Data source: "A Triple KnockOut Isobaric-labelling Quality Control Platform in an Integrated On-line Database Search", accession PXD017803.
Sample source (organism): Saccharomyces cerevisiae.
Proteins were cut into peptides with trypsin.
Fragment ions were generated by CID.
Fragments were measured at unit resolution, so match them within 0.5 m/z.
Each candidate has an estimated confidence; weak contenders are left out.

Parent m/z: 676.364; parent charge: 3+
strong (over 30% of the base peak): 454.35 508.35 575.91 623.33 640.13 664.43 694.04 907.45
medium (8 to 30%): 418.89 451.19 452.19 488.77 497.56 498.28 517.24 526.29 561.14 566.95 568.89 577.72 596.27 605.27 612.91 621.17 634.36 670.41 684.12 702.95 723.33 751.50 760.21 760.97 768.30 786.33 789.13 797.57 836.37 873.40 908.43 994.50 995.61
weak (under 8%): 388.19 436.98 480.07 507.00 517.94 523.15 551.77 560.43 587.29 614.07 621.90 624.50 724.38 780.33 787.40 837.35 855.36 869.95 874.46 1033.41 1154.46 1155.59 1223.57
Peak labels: y1 451.19, b6²⁺ 454.35, b7-H2O²⁺ 488.77, b7²⁺ 498.28, y2 508.35, y6²⁺ 517.24, y7-H2O²⁺ 551.77, y7²⁺ 561.14, b8-H2O²⁺ 568.89, b8²⁺ 577.72, y8-H2O²⁺ 587.29, y8²⁺ 596.27, y3-H2O 605.27, b9²⁺ 621.17, y3 623.33, y3+i 624.50, p-H2O³⁺ 670.41, b10-H2O²⁺ 694.04, b10²⁺ 702.95, b4 723.33, b4+i 724.38, b11-H2O²⁺ or y11-NH3²⁺ 751.50, b11²⁺ or y11²⁺ 760.21, y4-H2O 768.30, y4 786.33, y4+i 787.40, b12²⁺ 789.13, b5 836.37, b5+i 837.35, y5-H2O 855.36, y5 873.40, y5+i 874.46, b6 907.45, b6+i 908.43, b7 994.50, b7+i 995.61, y6 1033.41, b8 1154.46, b8+i 1155.59, b9-H2O 1223.57
Peptide call: [+304.2054]-FGTILASC[+57.0215]SYDGK[+304.2054] (prob. 99%)
Mods: an iTRAQ 8-plex tag on the N-terminus, carbamidomethylation on C8 and an iTRAQ 8-plex tag on K13
Molecular formula: C76[13C]14H143N21[15N]2O27S
Intensity explained: 68%
Species: Saccharomyces cerevisiae
Precursor neutral mass: 2026.070 Da